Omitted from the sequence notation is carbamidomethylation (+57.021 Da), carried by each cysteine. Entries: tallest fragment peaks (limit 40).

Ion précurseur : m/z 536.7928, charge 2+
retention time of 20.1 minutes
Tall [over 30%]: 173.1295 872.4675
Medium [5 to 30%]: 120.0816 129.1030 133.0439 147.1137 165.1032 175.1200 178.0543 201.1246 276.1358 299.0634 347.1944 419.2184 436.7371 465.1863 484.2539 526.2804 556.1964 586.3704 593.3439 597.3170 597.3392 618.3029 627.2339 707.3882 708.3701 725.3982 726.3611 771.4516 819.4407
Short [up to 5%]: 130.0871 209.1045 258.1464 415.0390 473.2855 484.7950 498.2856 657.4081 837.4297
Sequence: SIFQLHAEK
Estimated confidence: 0.99
Elemental formula: C49H77N13O14 | Error: -0.2 ppm | Matched intensity: 72% | Cleavages seen: 6 of 8 | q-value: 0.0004 | Source protein: Putative UDP-N-acetylglucosamine pyrophosphorylase (uap1, Q1PVM4) | Location: 142-150 | Organism: Kuenenia stuttgartiensis | Neutral mass: 1071.571 Da
Marked peaks: immonium F (120.0816), y(1)-H2O+ (129.1030), y(1)-NH3+ (130.0871), y(1)+ (147.1137), a(2)+ (173.1295), b(2)+ (201.1246), HA internal (209.1045), y(2)-H2O+ (258.1464), FQ internal (276.1358), y(3)+ (347.1944), y(7)++ (436.7371), y(4)+ (484.2539), FQLH internal (526.2804), y(5)+ (597.3392), y(6)-H2O+ (707.3882), y(6)-NH3+ (708.3701), y(6)+ (725.3982), y(7)+ (872.4675)

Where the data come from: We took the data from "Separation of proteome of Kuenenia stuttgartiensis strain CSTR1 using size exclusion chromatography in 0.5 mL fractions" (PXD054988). Sample: Candidatus Kuenenia stuttgartensis. The sample: run type: fraction series; strain: CSTR1; material: cell extract; extract: size exclusion fraction F18 (0.5 mL); fraction: F18. Proteins were cut into peptides with trypsin. Tandem mass spectra were obtained on Orbitrap Fusion by means of HCD fragmentation.